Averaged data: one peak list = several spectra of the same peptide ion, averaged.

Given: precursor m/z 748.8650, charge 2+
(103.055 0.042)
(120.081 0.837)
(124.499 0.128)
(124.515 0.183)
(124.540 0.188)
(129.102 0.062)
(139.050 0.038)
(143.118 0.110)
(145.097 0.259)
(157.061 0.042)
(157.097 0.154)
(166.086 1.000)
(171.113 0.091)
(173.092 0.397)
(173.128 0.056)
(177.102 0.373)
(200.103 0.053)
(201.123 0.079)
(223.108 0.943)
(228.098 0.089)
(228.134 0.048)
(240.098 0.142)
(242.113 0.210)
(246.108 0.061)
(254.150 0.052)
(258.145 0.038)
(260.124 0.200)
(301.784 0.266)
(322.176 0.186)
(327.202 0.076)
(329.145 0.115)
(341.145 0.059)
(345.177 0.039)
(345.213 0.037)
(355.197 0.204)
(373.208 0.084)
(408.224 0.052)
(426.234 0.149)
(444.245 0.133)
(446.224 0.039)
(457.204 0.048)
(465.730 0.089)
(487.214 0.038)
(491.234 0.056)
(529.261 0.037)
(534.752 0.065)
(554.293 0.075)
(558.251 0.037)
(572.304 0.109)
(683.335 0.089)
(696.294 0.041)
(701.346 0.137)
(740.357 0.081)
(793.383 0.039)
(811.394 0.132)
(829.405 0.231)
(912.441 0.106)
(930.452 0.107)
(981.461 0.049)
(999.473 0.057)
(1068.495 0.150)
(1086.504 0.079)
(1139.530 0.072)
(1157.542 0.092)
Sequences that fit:
#1 TASLAQEGATSSAVGF | 99%
Modifications: none | Chemical formula: C63H101N17O25 | Monoisotopic mass: 1495.7155 Da | Bond coverage: 11 of 15 | Protein: Type-1 fimbrial protein, A chain (fimA, P04128) | Protein's organism: Escherichia coli
Fragment matches:
(103.055 0.042) (unassigned)
(120.081 0.837) (imm(F))
(124.499 0.128) (unassigned)
(124.515 0.183) (unassigned)
(124.540 0.188) (unassigned)
(129.102 0.062) (int VG-28)
(139.050 0.038) (unassigned)
(143.118 0.110) (int AV-28)
(145.097 0.259) (a(2))
(157.061 0.042) (unassigned)
(157.097 0.154) (int VG)
(166.086 1.000) (y(1))
(171.113 0.091) (int AV)
(173.092 0.397) (b(2))
(173.128 0.056) (int SL-28)
(177.102 0.373) (unassigned)
(200.103 0.053) (int AQ)
(201.123 0.079) (int SL)
(223.108 0.943) (y(2))
(228.098 0.089) (int SSA-18)
(228.134 0.048) (int AVG)
(240.098 0.142) (unassigned)
(242.113 0.210) (b(3)-18)
(246.108 0.061) (int SSA)
(254.150 0.052) (unassigned)
(258.145 0.038) (int SAV)
(260.124 0.200) (b(3))
(301.784 0.266) (unassigned)
(322.176 0.186) (y(3))
(327.202 0.076) (unassigned)
(329.145 0.115) (int AQE)
(341.145 0.059) (unassigned)
(345.177 0.039) (int SSAV)
(345.213 0.037) (a(4))
(355.197 0.204) (b(4)-18)
(373.208 0.084) (b(4))
(408.224 0.052) (unassigned)
(426.234 0.149) (b(5)-18)
(444.245 0.133) (b(5))
(446.224 0.039) (unassigned)
(457.204 0.048) (unassigned)
(465.730 0.089) (unassigned)
(487.214 0.038) (unassigned)
(491.234 0.056) (unassigned)
(529.261 0.037) (unassigned)
(534.752 0.065) (unassigned)
(554.293 0.075) (b(6)-18)
(558.251 0.037) (unassigned)
(572.304 0.109) (b(6))
(683.335 0.089) (b(7)-18)
(696.294 0.041) (unassigned)
(701.346 0.137) (b(7))
(740.357 0.081) (p-17(2+))
(793.383 0.039) (unassigned)
(811.394 0.132) (b(9)-18)
(829.405 0.231) (b(9))
(912.441 0.106) (b(10)-18)
(930.452 0.107) (b(10))
(981.461 0.049) (unassigned)
(999.473 0.057) (b(11)-18)
(1068.495 0.150) (unassigned)
(1086.504 0.079) (b(12)-18)
(1139.530 0.072) (unassigned)
(1157.542 0.092) (b(13)-18)

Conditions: In terms of species, the sample is from Escherichia coli. The spectra were recorded with HCD fragmentation.